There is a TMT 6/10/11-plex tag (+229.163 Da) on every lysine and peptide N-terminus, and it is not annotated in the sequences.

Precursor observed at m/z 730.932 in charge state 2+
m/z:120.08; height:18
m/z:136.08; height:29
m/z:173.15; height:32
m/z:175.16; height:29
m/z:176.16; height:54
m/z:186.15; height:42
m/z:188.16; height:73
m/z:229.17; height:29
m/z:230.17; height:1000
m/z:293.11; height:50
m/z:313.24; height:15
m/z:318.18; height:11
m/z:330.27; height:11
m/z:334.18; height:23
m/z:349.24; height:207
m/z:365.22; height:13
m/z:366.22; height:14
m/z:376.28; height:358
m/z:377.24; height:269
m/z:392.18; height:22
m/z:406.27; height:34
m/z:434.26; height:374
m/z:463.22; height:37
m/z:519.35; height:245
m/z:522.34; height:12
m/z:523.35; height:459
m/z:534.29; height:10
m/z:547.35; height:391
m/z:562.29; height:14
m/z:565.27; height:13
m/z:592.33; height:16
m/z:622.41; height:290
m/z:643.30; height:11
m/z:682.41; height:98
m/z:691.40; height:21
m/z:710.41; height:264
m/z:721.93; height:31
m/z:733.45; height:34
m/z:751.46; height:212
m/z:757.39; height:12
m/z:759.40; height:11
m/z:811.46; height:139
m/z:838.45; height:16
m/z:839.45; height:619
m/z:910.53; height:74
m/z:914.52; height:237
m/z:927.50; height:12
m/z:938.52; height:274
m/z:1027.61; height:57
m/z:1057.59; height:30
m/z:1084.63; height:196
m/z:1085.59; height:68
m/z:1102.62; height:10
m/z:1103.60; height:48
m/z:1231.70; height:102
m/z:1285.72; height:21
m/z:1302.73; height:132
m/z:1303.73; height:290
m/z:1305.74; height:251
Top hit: FGLYEVFK (almost certain)
PTMs: only the fixed ones
Chemical formula: C67[13C]8H111N11[15N]2O16
Calculated monoisotopic mass: 1459.8481 Da
Source protein: Phosphate carrier protein, mitochondrial (Mpcp1, Q7JUS9)
Position in protein: 148-155
Residues whose order the peaks leave open: none
Peak assignments: 376.28 is y_1 | 523.35 is y_2 | 622.41 is y_3 | 751.46 is y_4 | 914.52 is y_5 | 1027.61 is y_6 | 1084.63 is y_7 | 377.24 is b_1 | 434.26 is b_2 | 547.35 is b_3 | 710.41 is b_4 | 839.45 is b_5 | 938.52 is b_6 | 1085.59 is b_7 | 733.45 is y_4-H2O | 349.24 is a_1 | 406.27 is a_2 | 519.35 is a_3 | 682.41 is a_4 | 811.46 is a_5 | 910.53 is a_6 | 1057.59 is a_7 | 721.93 is p-H2O++ | 293.11 is int YE | 334.18 is int GLY | 392.18 is int YEV | 463.22 is int GLYE | 120.08 is imm F | 136.08 is imm Y | 230.17 is tag ion

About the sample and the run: Sample source (organism): Drosophila melanogaster. Protein cleavage by trypsin. Fragmentation by HCD; spectra measured on Orbitrap Fusion.